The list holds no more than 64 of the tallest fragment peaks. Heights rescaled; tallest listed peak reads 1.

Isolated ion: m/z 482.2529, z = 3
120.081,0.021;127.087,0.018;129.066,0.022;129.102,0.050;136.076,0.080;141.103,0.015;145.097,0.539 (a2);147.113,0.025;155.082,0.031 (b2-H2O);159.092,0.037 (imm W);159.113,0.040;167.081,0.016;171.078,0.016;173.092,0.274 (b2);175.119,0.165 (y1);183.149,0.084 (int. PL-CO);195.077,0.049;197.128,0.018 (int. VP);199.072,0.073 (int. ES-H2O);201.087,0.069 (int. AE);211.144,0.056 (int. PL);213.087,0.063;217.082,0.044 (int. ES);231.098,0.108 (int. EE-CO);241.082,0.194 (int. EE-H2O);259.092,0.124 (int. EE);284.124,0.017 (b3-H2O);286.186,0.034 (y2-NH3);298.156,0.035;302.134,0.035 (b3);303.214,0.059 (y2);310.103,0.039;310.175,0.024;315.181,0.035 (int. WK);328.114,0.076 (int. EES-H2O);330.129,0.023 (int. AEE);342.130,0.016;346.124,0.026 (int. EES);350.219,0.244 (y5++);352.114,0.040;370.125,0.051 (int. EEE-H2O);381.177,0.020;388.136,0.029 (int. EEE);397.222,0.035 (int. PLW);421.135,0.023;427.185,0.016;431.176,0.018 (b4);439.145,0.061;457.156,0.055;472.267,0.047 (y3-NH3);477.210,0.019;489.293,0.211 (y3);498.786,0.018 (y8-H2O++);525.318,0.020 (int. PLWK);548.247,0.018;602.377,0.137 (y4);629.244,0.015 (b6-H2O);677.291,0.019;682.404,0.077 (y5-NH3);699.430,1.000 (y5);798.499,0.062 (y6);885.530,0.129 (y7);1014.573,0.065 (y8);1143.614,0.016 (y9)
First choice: TAEEESVPLWKR (99%)
Elemental formula: C64H101N17O21
Mass error: +0.7 ppm
Cleavages seen: 10 of 11
Measured neutral mass: 1443.737 Da

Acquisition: Recorded for this sample: run type: standard. Fragmentation technique: HCD. Source: synthetic peptides.